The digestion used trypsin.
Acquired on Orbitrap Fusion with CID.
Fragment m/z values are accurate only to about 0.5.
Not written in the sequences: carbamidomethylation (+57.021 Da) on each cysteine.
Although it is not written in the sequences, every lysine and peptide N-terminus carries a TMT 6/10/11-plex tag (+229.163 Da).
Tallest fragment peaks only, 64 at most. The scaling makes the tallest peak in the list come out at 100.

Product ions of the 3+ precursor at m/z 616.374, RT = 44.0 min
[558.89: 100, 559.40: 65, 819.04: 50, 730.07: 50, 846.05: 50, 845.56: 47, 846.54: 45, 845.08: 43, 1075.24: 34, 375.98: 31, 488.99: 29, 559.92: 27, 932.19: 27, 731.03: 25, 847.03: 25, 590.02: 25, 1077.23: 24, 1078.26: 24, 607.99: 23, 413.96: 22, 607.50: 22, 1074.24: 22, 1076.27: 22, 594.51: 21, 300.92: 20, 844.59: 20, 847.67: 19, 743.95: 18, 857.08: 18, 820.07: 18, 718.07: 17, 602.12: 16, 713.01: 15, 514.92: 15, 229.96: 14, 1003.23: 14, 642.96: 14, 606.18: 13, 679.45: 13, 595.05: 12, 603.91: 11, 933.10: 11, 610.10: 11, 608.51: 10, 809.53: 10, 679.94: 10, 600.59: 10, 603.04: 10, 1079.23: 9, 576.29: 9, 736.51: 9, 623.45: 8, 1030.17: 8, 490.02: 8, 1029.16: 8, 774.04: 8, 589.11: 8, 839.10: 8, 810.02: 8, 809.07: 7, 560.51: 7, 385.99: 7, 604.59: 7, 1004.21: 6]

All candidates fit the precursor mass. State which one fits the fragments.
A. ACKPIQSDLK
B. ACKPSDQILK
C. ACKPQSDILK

Choice B, ACKPSDQILK. Matching b and y ions: 11 for A, 14 for B and 11 for C.

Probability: 0.98
Explained peaks: 558.89 b6^2+, 730.07 y4, 845.08 y5, 375.98 y1, 488.99 y2, 932.19 y6, 731.03 y4 M+1, 300.92 b1, 602.12 y3, 514.92 y7^2+, 679.45 b8^2+, 933.10 y6 M+1, 610.10 precursor-H2O^3+, 736.51 b9^2+, 623.45 b7^2+, 490.02 y2 M+1, 1029.16 y7, 774.04 y9^2+